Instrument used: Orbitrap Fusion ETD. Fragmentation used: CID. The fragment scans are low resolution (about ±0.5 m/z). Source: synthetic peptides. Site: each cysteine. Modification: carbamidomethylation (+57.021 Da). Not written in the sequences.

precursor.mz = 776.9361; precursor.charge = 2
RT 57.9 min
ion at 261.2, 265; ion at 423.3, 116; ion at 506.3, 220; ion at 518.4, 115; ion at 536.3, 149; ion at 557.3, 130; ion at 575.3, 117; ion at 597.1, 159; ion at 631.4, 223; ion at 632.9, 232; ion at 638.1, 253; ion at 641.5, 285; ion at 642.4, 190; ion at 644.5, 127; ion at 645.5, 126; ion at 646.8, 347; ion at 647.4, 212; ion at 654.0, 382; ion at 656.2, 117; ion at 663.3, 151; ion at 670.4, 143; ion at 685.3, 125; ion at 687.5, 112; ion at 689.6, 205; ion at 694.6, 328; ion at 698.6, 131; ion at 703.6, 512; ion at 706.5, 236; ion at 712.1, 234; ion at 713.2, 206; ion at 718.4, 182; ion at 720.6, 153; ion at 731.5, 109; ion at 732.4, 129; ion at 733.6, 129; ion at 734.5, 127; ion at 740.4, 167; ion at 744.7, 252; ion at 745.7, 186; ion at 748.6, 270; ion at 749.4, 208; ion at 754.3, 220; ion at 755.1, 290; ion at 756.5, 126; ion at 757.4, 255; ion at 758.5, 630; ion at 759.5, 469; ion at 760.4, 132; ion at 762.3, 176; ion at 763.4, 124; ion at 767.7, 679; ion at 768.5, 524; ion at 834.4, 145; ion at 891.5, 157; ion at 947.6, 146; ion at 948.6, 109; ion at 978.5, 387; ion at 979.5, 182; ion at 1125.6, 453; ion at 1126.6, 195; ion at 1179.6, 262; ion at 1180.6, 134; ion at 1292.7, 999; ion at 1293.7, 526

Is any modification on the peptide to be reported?
The answer is no.

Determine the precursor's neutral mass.
It comes to 1551.858 Da, via (m/z − 1.00728) × 2.

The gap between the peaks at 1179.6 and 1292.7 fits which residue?
Observed difference: 113.1. Matching residue: leucine or isoleucine (L/I). Residue mass: 113.1.

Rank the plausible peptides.
VNTLFSIKEFILE 99%

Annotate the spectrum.
- y2, 261.2
- y7, 891.5
- y8, 978.5
- y9, 1125.6
- y11^2, 670.4
- b5, 575.3
- b10, 1179.6
- b11, 1292.7
- b11^2, 646.8
- b12^2, 703.6
- b5-18, 557.3
- b7-18, 757.4
- prec-18^2, 767.7
- y8+i, 979.5
- y9+i, 1126.6
- b10+i, 1180.6
- b11+i, 1293.7

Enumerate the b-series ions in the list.
b5, b10, b11 and b12.

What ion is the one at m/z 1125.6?
m/z 1125.6 represents y9, namely the last 9 residues (FSIKEFILE), charge 1+.

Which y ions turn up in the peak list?
y2, y7, y8, y9 and y11.

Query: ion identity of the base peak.
The peak at m/z 1292.7 is b11: the first 11 residues (VNTLFSIKEFI), charge 1+.